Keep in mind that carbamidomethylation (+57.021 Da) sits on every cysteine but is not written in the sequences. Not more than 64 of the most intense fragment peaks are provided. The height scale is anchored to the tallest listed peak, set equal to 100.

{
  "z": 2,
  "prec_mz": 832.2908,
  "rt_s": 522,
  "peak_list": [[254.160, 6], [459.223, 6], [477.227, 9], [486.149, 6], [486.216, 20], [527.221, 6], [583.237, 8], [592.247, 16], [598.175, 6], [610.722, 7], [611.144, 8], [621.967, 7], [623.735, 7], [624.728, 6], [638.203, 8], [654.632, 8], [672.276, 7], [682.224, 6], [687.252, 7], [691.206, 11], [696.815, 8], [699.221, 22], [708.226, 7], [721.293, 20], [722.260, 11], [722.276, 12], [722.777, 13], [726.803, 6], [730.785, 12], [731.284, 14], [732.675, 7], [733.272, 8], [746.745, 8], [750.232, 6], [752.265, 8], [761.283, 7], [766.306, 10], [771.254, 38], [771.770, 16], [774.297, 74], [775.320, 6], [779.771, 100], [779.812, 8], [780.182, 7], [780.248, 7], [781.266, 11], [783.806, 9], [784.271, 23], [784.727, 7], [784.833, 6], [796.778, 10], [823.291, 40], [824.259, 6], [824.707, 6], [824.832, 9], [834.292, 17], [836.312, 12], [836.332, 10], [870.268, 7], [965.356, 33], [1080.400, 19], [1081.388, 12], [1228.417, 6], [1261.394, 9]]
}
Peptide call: ATETT[Phospho]DEDEDGGSEK
Match confidence: 60%
Alternative assignments: ATET[Phospho]TDEDEDGGSEK 30%; AT[Phospho]ETTDEDEDGGSEK 10%
Protein: Lysine-specific histone demethylase 2 (KDM1B, Q8NB78)
Location: 34-48
Organism: Homo sapiens
Matched peaks for the leading candidate: 459.223: y5-H2O, 477.227: y5, 486.216: b5-H3PO4, 592.247: y6, 699.221: b6, 721.293: y7, 796.778: y14^2+, 823.291: parent-H2O^2+, 836.332: y8, 965.356: y9, 1080.400: y10, 1261.394: y11

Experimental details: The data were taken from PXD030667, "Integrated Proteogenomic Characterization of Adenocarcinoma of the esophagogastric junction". The biological source of the sample is Homo sapiens. Digestion protease: trypsin. These spectra were measured on autoflex.